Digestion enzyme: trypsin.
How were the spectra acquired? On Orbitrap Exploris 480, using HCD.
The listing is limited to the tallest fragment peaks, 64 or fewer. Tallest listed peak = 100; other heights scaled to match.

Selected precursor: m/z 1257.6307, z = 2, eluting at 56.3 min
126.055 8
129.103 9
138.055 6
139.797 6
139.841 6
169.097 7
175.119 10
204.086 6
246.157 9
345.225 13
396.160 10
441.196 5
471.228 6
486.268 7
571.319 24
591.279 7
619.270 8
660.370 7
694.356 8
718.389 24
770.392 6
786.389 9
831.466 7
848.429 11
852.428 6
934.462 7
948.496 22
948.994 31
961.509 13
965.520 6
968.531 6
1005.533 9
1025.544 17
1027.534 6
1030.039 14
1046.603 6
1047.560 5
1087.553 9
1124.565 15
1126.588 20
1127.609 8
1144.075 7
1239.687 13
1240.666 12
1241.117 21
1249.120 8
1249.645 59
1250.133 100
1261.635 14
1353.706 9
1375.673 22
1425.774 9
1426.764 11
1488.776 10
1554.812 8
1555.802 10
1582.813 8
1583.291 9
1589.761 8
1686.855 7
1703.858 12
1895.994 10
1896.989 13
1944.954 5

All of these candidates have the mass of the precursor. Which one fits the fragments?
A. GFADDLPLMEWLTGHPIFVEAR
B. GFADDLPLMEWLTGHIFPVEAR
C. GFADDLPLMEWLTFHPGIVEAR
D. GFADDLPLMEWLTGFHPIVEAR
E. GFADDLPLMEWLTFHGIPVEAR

B - GFADDLPLMEWLTGHIFPVEAR. Matches (b and y ions) = 12 for A, 14 for B, 10 for C, 11 for D and 11 for E.

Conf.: 98%
Ions assigned:
948.99,y16++ M+1
571.32,y5
718.39,y6
948.50,y16++
1126.59,y10
1025.54,y9
1239.69,y11
1896.99,y16 M+1
1555.80,y13 M+1
175.12,y1
1895.99,y16
1425.77,y12
246.16,y2
1249.12,p-NH3++
619.27,b6
1554.81,y13
591.28,a6
831.47,y7
471.23,int PLME
770.39,int PLMEWL
968.53,y8
441.20,int DDLP